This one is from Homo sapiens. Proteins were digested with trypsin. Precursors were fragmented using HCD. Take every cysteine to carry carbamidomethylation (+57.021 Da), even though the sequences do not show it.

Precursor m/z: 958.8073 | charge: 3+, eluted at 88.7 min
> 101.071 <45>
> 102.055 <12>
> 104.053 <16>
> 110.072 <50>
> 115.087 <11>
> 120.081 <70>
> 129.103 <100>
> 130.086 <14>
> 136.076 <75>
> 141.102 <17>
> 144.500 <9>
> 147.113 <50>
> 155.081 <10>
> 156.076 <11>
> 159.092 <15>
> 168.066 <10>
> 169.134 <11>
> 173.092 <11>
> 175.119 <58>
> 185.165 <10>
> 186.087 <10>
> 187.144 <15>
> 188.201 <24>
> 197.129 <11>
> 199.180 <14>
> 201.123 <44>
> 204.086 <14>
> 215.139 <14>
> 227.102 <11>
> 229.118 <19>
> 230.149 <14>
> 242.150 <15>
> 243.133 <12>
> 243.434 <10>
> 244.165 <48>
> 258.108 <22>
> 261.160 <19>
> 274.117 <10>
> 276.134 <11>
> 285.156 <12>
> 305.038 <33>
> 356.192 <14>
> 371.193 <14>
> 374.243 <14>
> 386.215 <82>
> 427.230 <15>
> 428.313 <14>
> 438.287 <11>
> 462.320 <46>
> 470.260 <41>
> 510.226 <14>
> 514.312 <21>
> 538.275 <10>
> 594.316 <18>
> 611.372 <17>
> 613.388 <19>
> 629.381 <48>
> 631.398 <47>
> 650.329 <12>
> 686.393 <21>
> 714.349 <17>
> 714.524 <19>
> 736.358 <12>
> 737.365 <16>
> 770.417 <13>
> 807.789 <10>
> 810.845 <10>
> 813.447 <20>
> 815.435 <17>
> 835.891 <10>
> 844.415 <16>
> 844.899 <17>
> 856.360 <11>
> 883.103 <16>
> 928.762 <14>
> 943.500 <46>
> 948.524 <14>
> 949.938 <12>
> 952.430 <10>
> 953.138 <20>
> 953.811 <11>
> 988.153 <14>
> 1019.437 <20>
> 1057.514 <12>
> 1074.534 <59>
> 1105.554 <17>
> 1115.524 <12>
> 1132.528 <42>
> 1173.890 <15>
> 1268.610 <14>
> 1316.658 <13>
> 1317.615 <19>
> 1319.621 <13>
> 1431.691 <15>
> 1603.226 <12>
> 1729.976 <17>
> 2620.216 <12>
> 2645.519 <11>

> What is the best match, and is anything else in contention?
LN(+0.98)DFRDEQIGQLQELMQEATKPNR
How sure: 0.99

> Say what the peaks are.
y1 (175.119); y3 (386.215); y4 (514.312); y6 (686.393); y7 (815.435); y8 (943.500); y9 (1074.534); y10++ (594.316); y11 (1316.658); b2 (229.118); b8 (1019.437); b8++ (510.226); b9 (1132.528); b11 (1317.615); b14++ (844.415); y9-NH3 (1057.514); y11-NH3++ (650.329); y12-NH3++ (714.349); y19-H2O++ (1105.554); b14-NH3++ (835.891); a2 (201.123); prec-NH3+++ (953.138); int EQI (371.193); int QIGQ (427.230); immonium Q (101.071); immonium E (102.055); immonium M (104.053); immonium F (120.081)

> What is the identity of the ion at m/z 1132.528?
m/z 1132.528 corresponds to b9, i.e. the first 9 residues (LNDFRDEQI), charge 1+.

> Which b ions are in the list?
b2, b8, b9, b11 and b14.

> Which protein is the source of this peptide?
Succinate dehydrogenase assembly factor 3, mitochondrial (SDHAF3, Q9NRP4), residues 90 to 113.

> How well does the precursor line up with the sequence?
Theory gives m/z 958.8065; the error is then +0.8 ppm.